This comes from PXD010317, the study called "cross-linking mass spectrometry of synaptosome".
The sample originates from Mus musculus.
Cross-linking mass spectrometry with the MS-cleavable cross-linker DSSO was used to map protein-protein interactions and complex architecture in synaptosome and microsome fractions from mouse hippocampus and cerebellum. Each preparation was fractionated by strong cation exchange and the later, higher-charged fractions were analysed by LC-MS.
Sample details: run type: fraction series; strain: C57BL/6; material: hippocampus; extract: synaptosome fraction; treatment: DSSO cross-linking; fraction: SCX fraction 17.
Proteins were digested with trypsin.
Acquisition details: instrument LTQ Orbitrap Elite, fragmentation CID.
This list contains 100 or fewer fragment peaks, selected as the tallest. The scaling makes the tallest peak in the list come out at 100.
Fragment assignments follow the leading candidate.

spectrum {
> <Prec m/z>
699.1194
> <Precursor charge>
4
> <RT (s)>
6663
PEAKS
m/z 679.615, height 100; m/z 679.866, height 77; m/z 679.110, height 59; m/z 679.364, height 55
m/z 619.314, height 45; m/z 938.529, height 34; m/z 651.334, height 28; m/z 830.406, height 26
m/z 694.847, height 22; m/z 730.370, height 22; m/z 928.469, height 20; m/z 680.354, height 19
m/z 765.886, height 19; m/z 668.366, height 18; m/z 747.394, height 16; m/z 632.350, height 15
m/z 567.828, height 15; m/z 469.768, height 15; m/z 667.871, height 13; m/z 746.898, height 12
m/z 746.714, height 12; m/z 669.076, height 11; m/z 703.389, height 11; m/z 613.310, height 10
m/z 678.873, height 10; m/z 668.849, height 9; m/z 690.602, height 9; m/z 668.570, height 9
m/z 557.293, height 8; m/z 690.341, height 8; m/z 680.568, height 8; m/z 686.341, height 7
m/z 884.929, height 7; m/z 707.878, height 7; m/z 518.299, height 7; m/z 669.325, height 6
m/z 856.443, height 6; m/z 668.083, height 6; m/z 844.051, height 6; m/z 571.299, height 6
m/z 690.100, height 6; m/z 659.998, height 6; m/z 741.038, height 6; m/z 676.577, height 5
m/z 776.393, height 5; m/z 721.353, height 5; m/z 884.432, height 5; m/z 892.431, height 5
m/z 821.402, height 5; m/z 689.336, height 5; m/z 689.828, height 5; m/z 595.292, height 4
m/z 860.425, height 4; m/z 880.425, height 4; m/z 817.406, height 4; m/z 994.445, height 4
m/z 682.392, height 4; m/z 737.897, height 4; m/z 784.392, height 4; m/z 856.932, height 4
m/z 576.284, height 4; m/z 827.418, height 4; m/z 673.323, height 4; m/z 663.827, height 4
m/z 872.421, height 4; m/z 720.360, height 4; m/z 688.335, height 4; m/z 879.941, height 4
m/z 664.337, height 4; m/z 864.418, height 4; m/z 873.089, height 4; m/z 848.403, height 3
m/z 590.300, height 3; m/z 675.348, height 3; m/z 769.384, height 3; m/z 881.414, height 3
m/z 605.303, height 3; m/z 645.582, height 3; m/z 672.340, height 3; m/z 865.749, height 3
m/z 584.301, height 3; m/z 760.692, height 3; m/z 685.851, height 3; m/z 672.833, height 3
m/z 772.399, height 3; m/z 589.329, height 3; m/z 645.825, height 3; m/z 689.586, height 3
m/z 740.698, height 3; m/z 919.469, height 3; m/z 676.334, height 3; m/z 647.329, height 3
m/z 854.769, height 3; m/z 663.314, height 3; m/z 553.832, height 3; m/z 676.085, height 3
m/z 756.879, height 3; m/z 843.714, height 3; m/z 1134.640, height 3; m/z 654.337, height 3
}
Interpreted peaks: [(589.329, "y5"), (919.469, "y8"), (651.334, "y11 2+"), (694.847, "y12 2+"), (730.370, "y13 2+"), (765.886, "y14 2+"), (830.406, "y15 2+"), (879.941, "y16 2+"), (928.469, "y17 2+"), (619.314, "y17 3+"), (856.443, "y23 3+"), (938.529, "b8"), (469.768, "b8 2+"), (518.299, "b9 2+"), (1134.640, "b10"), (567.828, "b10 2+"), (632.350, "b11 2+"), (667.871, "b12 2+"), (703.389, "b13 2+"), (746.898, "b14 2+"), (685.851, "y12-H2O 2+"), (686.341, "y12-NH3 2+"), (721.353, "y13-H2O 2+"), (756.879, "y14-H2O 2+"), (821.402, "y15-H2O 2+"), (737.897, "b14-H2O 2+"), (747.394, "b14 2+ isotope")]
Hits:
  LLRLPESEPVEAASPERSGWTEALR (90%)
Mods: none
Molecular formula: C122H197N35O40
Theoretical neutral mass: 2792.4457 Da
Mass error: +1.0 ppm
Backbone bonds with an ion: 10 of 24
Protein: Threonylcarbamoyl-AMP synthase (Yrdc, Q3U5F4)
Position in protein: 48-72
Order not shown by the fragments: R3-E8, P15-R17, S18-W20, T21-R25